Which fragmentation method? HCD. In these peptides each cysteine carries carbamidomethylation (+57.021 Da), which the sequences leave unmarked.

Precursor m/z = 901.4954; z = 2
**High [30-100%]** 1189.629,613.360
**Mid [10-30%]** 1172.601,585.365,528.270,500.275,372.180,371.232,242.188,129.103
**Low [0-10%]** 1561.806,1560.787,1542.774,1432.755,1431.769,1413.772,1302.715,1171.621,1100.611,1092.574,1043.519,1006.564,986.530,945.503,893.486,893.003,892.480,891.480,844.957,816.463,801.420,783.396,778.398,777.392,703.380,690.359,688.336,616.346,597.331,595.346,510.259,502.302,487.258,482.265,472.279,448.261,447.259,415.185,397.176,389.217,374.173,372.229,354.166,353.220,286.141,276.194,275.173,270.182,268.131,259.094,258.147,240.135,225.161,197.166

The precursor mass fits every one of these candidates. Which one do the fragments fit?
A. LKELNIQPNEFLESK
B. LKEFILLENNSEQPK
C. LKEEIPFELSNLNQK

Candidate C, LKEEIPFELSNLNQK.

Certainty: 0.99
Peak assignments:
- y2, 275.173
- y3, 389.217
- y4, 502.302
- y5, 616.346
- y6, 703.380
- y7, 816.463
- y8, 945.503
- y9, 1092.574
- y10, 1189.629
- y11, 1302.715
- y12, 1431.769
- y14 2+, 844.957
- b2, 242.188
- b3, 371.232
- b4, 500.275
- b5, 613.360
- b8, 986.530
- b12, 1413.772
- y1-H2O, 129.103
- y2-NH3, 258.147
- y10-H2O, 1171.621
- y10-NH3, 1172.601
- b2-NH3, 225.161
- b3-H2O, 353.220
- b4-H2O, 482.265
- b5-H2O, 595.346
- a4, 472.279
- a5, 585.365
- internal EE, 259.094
- internal EEI-H2O, 354.166
- internal EEI, 372.180
- internal PFE, 374.173
- internal EIPF, 487.258
- internal PFELSN, 688.336